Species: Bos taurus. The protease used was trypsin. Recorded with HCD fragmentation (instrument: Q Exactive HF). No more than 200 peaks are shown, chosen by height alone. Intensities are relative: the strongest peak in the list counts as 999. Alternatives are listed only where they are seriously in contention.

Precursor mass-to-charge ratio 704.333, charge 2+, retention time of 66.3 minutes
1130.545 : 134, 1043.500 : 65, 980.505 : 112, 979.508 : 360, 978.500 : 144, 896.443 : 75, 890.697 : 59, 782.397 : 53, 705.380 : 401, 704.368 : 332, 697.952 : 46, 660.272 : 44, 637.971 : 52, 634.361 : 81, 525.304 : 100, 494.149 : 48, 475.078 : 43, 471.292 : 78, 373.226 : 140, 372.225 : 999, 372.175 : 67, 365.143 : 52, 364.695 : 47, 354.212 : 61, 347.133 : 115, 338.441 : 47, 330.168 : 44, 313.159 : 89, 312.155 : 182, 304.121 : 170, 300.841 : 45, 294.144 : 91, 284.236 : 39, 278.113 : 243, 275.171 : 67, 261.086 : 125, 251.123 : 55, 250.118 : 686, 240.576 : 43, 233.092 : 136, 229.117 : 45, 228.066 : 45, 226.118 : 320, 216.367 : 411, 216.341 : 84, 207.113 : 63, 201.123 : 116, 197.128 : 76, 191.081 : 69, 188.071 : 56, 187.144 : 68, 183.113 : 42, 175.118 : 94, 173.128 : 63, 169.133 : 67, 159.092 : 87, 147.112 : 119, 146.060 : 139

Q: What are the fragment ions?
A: y1 +K = 147.112; y2 +Q = 275.171; y3 +P = 372.225; y4 +V = 471.292; y5 +Y = 634.361; y7 +DF = 896.443; y8 +F = 1043.500; y9 +S = 1130.545; b2 +NY = 278.113; b3 +S = 365.143; y3-H2O = 354.212; b2-NH3 = 261.086; b3-H2O = 347.133; a2 = 250.118; internal-VP-CO = 169.133; internal-VP = 197.128; internal-PQ = 226.118; a2 13C = 251.123; y3 13C = 373.226

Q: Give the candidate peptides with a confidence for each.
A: NYSFDFYVPQK (confidence 99%)

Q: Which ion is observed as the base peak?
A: What appears at m/z 372.225 is y3, namely the last 3 residues (PQK), charge 1+.

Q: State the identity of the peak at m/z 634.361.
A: m/z 634.361 = y5; the last 5 residues (YVPQK), charge 1+.

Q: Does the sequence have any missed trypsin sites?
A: No missed cleavages.